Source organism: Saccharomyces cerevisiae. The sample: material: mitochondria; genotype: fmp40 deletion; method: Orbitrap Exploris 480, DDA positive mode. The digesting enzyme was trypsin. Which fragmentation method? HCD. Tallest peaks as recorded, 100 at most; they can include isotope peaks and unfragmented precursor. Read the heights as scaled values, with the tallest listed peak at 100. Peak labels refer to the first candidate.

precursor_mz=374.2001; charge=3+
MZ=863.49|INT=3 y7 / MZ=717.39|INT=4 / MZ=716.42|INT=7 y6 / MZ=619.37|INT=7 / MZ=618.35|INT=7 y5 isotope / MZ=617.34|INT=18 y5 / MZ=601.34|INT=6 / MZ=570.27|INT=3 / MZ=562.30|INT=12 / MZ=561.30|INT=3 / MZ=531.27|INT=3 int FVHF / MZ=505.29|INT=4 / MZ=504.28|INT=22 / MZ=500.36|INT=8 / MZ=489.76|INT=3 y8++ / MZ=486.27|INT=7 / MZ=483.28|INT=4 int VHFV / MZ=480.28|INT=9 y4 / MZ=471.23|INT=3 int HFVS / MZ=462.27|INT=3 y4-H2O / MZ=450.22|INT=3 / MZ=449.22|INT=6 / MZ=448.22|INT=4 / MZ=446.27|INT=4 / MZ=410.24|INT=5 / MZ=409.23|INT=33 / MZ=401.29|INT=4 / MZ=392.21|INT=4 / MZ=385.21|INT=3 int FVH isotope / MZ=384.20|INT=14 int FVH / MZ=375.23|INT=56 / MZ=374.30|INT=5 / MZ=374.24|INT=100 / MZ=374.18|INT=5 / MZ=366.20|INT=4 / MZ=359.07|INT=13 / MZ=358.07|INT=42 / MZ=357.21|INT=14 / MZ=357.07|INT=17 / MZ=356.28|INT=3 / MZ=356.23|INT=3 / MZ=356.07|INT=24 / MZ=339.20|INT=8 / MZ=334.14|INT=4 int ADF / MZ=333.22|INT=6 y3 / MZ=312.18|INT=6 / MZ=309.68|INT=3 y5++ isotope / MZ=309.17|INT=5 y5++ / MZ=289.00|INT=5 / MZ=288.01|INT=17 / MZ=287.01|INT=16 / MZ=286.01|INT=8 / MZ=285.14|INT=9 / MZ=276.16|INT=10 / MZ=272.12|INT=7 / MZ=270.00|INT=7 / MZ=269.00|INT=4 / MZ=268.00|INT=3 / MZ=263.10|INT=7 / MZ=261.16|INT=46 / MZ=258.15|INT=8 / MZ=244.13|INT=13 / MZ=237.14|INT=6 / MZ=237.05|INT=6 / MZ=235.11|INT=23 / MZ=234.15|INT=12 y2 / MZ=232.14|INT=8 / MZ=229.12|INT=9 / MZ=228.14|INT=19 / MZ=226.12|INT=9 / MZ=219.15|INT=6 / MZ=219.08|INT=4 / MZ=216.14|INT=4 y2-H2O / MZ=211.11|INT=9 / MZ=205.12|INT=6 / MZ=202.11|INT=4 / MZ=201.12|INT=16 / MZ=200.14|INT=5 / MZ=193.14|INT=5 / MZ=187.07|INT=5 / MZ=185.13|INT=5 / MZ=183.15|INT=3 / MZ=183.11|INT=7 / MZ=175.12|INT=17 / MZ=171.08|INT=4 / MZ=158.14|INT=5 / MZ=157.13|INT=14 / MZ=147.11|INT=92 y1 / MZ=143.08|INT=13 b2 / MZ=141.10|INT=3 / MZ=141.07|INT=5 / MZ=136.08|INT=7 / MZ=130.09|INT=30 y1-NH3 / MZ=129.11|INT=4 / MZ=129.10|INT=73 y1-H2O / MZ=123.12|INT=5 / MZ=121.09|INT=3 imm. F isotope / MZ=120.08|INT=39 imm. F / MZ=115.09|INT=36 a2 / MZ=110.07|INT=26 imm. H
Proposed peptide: AADFVHFVSK
Est. probability: 99%
Alternative assignments: none close
PTMs: none | Elemental formula: C53H77N13O14 | Calculated mass: 1119.5713 Da | Share of listed intensity explained: 34% | Protein's organism: Saccharomyces cerevisiae | Neutral mass: 1119.578 Da